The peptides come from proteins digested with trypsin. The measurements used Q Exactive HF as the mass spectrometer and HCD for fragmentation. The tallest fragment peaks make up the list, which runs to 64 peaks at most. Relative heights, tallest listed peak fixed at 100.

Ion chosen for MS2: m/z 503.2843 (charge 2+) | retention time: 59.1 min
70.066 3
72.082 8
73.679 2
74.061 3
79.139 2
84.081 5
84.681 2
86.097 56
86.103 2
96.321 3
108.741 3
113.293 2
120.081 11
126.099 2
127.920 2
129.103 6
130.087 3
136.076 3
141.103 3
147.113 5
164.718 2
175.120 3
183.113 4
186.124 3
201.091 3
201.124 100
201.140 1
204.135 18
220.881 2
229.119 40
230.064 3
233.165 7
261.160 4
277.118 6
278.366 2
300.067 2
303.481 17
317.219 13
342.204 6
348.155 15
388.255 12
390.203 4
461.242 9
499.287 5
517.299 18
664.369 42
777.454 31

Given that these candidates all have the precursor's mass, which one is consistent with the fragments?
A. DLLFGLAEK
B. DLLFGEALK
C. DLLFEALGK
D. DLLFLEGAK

DLLFEALGK, listed as C. b and y ions that find a matching peak: 6 for A, 6 for B, 9 for C and 6 for D.

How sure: 0.99
Labelled peaks:
mz,ion
84.081,immonium K-NH3
86.097,immonium L/I
120.081,immonium F
129.103,y1-H2O
130.087,y1-NH3
147.113,y1
186.124,y2-H2O
201.124,a2
204.135,y2
229.119,b2
233.165,internal LF-CO
261.160,internal LF
277.118,internal FE
317.219,y3
342.204,b3
348.155,internal FEA
388.255,y4
390.203,internal LFE
461.242,internal LFEA
499.287,y5-H2O
517.299,y5
664.369,y6
777.454,y7